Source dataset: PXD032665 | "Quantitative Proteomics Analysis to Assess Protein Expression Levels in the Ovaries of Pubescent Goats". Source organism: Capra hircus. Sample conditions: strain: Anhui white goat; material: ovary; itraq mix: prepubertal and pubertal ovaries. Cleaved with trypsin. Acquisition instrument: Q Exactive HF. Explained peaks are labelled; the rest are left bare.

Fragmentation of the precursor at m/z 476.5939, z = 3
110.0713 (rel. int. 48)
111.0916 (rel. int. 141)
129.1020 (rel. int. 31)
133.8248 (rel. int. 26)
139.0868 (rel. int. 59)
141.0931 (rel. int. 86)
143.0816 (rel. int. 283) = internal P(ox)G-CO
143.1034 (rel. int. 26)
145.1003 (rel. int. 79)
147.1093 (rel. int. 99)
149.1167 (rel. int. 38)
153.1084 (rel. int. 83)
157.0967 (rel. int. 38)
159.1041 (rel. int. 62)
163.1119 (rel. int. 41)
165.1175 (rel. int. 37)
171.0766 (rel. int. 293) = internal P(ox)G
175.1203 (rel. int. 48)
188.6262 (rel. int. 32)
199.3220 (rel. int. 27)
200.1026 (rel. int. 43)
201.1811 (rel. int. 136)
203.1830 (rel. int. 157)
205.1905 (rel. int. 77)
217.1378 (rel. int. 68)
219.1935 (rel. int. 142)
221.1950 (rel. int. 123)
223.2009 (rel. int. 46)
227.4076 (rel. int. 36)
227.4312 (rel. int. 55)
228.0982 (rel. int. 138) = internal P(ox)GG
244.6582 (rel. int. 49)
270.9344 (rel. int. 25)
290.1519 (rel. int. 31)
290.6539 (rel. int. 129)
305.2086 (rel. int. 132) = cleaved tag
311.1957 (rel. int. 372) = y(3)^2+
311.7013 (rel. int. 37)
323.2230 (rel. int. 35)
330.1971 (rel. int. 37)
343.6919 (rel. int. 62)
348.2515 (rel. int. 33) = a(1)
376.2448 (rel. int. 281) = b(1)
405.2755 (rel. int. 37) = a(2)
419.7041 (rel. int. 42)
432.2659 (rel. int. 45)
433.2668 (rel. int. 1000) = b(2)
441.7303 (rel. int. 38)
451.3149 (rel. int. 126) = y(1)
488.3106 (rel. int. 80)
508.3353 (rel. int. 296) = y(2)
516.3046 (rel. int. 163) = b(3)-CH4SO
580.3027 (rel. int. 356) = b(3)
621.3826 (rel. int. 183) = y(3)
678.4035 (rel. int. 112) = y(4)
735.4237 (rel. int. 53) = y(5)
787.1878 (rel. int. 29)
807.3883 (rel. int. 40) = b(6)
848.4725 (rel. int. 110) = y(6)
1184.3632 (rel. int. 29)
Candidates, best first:
1) (itraq8)-AGM(ox)P(ox)GGP(ox)GK(itraq8) - 90%
Modifications: an iTRAQ 8-plex tag on the N-terminus, oxidation on M3, oxidation on P4, oxidation on P7 and an iTRAQ 8-plex tag on K9; Formula: C46[13C]14H102N16[15N]2O19S; Intensity explained: 61%; Backbone bonds with an ion: 8 of 8; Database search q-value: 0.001; Observed mass: 1426.760 Da